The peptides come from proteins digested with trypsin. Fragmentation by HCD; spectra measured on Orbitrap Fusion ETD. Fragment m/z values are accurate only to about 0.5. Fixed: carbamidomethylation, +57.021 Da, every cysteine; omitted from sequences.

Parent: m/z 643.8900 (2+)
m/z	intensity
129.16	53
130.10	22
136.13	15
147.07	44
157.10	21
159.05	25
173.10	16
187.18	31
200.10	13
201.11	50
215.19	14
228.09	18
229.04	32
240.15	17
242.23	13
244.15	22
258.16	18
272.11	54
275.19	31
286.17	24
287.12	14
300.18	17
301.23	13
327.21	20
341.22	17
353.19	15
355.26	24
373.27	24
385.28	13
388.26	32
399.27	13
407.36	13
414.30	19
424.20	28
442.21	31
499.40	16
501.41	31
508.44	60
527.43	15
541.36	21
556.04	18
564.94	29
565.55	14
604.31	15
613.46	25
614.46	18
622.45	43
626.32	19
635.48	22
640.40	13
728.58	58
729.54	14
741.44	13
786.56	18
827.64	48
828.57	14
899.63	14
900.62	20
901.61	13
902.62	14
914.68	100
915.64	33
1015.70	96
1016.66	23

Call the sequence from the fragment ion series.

The neutral mass of the precursor (m/z 643.8900, 2+) is 1285.765 Da.

y fragments, read from the C-terminus, starting with one water and one proton (19.018):
y1 147.07: +128.05 = K/Q
y2 275.19: +128.12 = K/Q
y3 388.26: +113.07 = L/I
y4 501.41: +113.15 = L/I
y5 614.46: +113.05 = L/I
y6 728.58: +114.12 = N
y7 827.64: +99.06 = V
y8 914.68: +87.04 = S
y9 1015.70: +101.02 = T
The whole peptide (MH+) lies 271.07 above the last y ion, matching maybe D + R; order not shown

With a proton (1.007) as the starting point, the b ladder from the N-terminus reads:
b 159.05: +158.04 = maybe A + S, or G + T; order not shown
b 272.11: +113.06 = L/I
b 373.27: +101.16 = T
b 786.56: +413.29 = an unassigned stretch
b 899.63: +113.07 = L/I
Delta (MH+ - H2O - last b): 369.13 = an unassigned stretch

The steps fix <gap 158.04>LTSVNLLL(K/Q)(K/Q), where a mass stands for residues that they leave open. L is written for L/I.

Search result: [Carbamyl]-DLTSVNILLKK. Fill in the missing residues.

The gap of 158.04 is [Carbamyl]-D, calculated 158.033.
Total: 1285.761 Da calculated, 1285.765 Da from the precursor.

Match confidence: 85%
Ion assignments:
mz,ion
914.68,y8+
1015.70,y9+
508.44,y9++
728.58,y6+
272.11,b2+
129.16,y1-H2O+
827.64,y7+
147.07,y1+
915.64,y8+ iso1
388.26,y3+
442.21,b4-H2O+
501.41,y4+
275.19,y2+
564.94,y10++
159.05,b1+
355.26,b3-H2O+
373.27,b3+
1016.66,y9+ iso1
244.15,a2+
541.36,b5-H2O+
414.30,y7++
786.56,b7+
614.46,y5+
899.63,b8+
729.54,y6+ iso1
828.57,y7+ iso1